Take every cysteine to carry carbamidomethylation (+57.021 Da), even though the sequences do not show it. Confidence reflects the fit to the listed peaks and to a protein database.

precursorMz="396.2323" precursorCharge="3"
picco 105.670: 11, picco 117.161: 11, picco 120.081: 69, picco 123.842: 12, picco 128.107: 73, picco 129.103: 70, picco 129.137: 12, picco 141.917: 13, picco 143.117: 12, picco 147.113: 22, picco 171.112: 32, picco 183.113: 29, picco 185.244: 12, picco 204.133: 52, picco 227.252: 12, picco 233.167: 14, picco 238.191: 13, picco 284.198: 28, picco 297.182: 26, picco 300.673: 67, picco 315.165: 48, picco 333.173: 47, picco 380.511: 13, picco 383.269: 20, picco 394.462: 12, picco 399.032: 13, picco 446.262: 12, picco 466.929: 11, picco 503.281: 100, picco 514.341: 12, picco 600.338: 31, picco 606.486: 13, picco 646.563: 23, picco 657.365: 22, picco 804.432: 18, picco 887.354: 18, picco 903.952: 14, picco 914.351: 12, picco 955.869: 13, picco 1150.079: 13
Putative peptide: (+42.01)-IKVFGPGIEGK
Confidence in the match: 99%
Mods: acetylation on the N-terminus
Chemical formula: C56H91N13O15
Matched intensity: 69%
Backbone bonds with an ion: 9 of 10
Source protein: Filamin-B (FLNB, O75369)
Residues: 1231-1241
Precursor neutral mass: 1185.675 Da
Order not fixed by the main ion series: I1-K2
Labelled peaks: 503.281 [y5+], 128.107 [a1+], 129.103 [y1-H2O+], 120.081 [imm. F], 300.673 [y6++], 204.133 [y2+], 315.165 [y3-H2O+], 333.173 [y3+], 171.112 [int. GI], 600.338 [y6+], 284.198 [b2+], 147.113 [y1+], 657.365 [y7+], 383.269 [b3+], 804.432 [y8+], 446.262 [y4+], 143.117 [int. GI-CO]

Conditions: Organism: Homo sapiens. Proteins were proteolysed with trypsin. Fragmentation | HCD.